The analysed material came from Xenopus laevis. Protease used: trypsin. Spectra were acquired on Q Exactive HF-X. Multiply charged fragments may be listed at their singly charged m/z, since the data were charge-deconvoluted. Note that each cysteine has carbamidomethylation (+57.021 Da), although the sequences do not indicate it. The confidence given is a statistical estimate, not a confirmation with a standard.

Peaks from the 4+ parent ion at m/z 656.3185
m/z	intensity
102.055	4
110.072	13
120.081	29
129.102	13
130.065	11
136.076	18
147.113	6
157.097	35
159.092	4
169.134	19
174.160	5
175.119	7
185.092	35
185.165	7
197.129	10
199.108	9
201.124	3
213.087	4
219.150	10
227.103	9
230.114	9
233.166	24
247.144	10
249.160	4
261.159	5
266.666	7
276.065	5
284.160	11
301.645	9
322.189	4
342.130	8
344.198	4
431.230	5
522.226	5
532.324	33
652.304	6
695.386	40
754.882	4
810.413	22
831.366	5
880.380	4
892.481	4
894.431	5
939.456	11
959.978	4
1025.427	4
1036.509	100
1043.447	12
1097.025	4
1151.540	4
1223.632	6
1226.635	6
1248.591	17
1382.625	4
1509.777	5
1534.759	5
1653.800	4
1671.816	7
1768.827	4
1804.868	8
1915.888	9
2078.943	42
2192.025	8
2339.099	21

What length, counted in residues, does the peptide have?
Peptide length = 22 residues.

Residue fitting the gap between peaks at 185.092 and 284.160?
Here the gap is 99.068, a match for valine (V) with its residue mass of 99.068.

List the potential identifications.
SPVFIYEDHTGKPDPEDYPIFR
Chance of being right: 99%

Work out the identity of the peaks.
| m/z | ion |
|---|---|
| 1036.509 | y8 |
| 2078.943 | y17 |
| 695.386 | y5 |
| 157.097 | a2 |
| 185.092 | b2 |
| 532.324 | y4 |
| 120.081 | Imm-F |
| 233.166 | internal FI-CO |
| 810.413 | y6 |
| 2339.099 | y19 |
| 169.134 | internal PV-CO |
| 136.076 | Imm-Y |
| 1248.591 | y10 |
| 110.072 | Imm-H |
| 284.160 | b3 |
| 939.456 | y7 |
| 219.150 | internal VF-CO |
| 247.144 | internal VF |
| 197.129 | internal PV |
| 1915.888 | y16 |
| 227.103 | internal PE |
| 199.108 | internal PE-CO |
| 2192.025 | y18 |
| 342.130 | internal DPE |
| 266.666 | y4^2+ |
| 175.119 | y1 |
| 1671.816 | y14 |
| 1534.759 | y13 |
| 261.159 | internal FI |
| 431.230 | b4 |
| 102.055 | Imm-E |
| 344.198 | internal PVF |
| 213.087 | internal PD |
| 322.189 | y2 |
| 1768.827 | y15-H2O |
| 1151.540 | y9 |
| 1653.800 | y14-H2O |

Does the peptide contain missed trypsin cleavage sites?
It has none.

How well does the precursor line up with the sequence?
The mass error is +0.4 ppm, as the calculated m/z is 656.3182.